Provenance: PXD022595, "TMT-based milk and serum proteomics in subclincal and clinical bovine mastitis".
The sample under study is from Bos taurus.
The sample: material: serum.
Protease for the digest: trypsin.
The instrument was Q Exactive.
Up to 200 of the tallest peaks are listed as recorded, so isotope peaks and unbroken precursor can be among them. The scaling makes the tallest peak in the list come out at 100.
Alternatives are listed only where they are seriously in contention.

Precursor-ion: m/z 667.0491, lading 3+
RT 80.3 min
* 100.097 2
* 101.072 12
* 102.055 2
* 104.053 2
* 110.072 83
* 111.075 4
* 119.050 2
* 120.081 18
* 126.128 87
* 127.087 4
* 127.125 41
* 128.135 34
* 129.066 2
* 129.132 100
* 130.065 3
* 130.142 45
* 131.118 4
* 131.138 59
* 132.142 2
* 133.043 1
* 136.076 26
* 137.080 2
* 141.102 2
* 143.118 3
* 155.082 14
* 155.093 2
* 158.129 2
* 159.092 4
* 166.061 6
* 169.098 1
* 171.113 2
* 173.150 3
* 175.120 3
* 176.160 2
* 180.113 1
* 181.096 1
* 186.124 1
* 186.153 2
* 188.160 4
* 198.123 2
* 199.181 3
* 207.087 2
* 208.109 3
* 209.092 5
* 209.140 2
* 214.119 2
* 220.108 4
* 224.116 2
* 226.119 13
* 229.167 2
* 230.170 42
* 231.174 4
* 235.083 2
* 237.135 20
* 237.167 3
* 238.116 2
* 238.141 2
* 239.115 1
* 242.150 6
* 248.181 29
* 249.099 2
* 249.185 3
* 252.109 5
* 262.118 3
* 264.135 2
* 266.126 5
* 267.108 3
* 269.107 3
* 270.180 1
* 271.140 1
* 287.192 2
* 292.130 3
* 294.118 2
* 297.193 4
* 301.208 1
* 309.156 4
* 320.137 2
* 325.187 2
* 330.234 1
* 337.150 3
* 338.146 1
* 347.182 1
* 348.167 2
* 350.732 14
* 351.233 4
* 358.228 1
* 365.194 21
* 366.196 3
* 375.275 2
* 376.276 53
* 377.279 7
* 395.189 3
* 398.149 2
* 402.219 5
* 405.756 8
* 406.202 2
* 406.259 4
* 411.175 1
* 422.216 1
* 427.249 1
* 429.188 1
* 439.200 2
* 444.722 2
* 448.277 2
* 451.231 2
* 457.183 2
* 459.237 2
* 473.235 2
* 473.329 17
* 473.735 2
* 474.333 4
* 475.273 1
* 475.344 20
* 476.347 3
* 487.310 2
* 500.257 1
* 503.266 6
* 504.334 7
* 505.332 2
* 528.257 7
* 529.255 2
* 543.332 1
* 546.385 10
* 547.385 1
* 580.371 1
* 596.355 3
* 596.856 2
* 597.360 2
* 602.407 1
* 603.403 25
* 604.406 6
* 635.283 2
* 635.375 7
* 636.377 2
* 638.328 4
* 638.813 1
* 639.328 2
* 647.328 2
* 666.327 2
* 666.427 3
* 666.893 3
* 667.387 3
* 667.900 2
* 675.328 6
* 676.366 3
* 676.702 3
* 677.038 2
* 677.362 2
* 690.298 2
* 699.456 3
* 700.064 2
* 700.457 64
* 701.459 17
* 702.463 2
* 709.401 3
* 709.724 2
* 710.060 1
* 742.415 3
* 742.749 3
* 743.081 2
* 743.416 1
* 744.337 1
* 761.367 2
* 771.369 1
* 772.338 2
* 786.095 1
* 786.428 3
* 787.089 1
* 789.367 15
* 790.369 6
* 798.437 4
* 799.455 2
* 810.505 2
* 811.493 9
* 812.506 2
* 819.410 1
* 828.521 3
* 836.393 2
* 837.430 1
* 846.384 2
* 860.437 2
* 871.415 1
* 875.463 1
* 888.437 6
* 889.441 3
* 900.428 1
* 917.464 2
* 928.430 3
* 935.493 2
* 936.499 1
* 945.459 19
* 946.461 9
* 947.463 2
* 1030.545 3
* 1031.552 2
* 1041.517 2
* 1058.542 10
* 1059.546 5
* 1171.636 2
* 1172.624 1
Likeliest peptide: VHQYFNVGLIQPGAVK(tmt) (0.99)
Modifications: a TMT 6/10/11-plex tag on K16
Theoretical neutral mass: 1998.1254 Da
Precursor mass error: +0.0 ppm
Matched intensity: 76%
Bond coverage: 14 of 15
Source protein: Complement C3 (C3, Q2UVX4)
Measured neutral mass: 1998.125 Da
Ions assigned: 101.072 Imm-Q, 110.072 Imm-H, 111.075 Imm-H 13C, 120.081 Imm-F, 126.128 reporter, 127.087 int PG-CO, 127.125 reporter, 128.135 reporter, 129.066 int GA, 129.132 reporter, 130.142 reporter, 131.138 reporter, 132.142 reporter 13C, 136.076 Imm-Y, 137.080 Imm-Y 13C, 143.118 int GL-CO, 155.082 int PG, 171.113 int GL, 186.124 int NV-CO, 198.123 int QP-CO, 209.140 a2, 214.119 int NV, 226.119 int QP, 230.170 intact tag, 231.174 intact tag 13C, 237.135 b2, 238.141 b2 13C, 242.150 int IQ, 262.118 int FN, 264.135 int QY-CO, 266.126 int HQ, 270.180 int VGL, 271.140 int NVG, 292.130 int QY, 325.187 int PGAV, 347.182 b3-H2O, 348.167 b3-NH3, 350.732 y5(2+), 351.233 y5(2+) 13C, 365.194 b3, 366.196 b3 13C, 376.276 y1, 377.279 y1 13C, 395.189 b6(2+), 429.188 int HQY, 439.200 int QYF, 444.722 b7(2+), 473.235 b8(2+), 473.735 b8(2+) 13C, 475.344 y2, 476.347 y2 13C, 528.257 b4, 529.255 b4 13C, 546.385 y3, 547.385 y3 13C, 603.403 y4, 604.406 y4 13C, 647.328 a5, 675.328 b5, 700.457 y5, 701.459 y5 13C, 702.463 y5 13C2, 772.338 b6-NH3, 789.367 b6, 790.369 b6 13C, 811.493 y6-NH3, 828.521 y6, 860.437 a7, 871.415 b7-NH3, 888.437 b7, 889.441 b7 13C, 917.464 a8, 928.430 b8-NH3, 945.459 b8, 946.461 b8 13C, 947.463 b8 13C2, 1030.545 a9, 1031.552 a9 13C, 1041.517 b9-NH3, 1058.542 b9, 1059.546 b9 13C, 1171.636 b10